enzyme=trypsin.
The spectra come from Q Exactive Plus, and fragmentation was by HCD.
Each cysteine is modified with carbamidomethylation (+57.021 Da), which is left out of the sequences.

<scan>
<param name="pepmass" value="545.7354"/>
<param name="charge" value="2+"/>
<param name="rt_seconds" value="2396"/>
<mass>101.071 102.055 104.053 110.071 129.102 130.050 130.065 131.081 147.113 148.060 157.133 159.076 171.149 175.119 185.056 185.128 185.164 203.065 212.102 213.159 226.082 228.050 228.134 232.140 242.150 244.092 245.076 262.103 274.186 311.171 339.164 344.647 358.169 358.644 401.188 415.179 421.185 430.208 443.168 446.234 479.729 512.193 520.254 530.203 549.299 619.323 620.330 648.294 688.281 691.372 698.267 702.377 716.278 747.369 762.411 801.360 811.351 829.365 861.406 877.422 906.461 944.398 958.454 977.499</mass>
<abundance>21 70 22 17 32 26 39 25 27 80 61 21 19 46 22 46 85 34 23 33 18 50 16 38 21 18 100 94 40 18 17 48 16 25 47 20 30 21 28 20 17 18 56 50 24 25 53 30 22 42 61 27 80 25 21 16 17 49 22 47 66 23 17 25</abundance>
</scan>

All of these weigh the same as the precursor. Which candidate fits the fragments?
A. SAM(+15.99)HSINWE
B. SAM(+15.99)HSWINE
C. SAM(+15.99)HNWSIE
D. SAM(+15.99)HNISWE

Answer: B (SAM(+15.99)HSWINE).

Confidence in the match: secure, 99%
Fragment assignments: imm E 102.055, imm M 104.053, imm H 110.071, y1-H2O 130.050, a2 131.081, y1 148.060, b2 159.076, y2-H2O 244.092, y2-NH3 245.076, y2 262.103, b6++ 358.644, b7++ 415.179, b4 443.168, b5-H2O 512.193, b5 530.203, y5 648.294, a6 688.281, b6-H2O 698.267, b6 716.278, b7-H2O 811.351, b7 829.365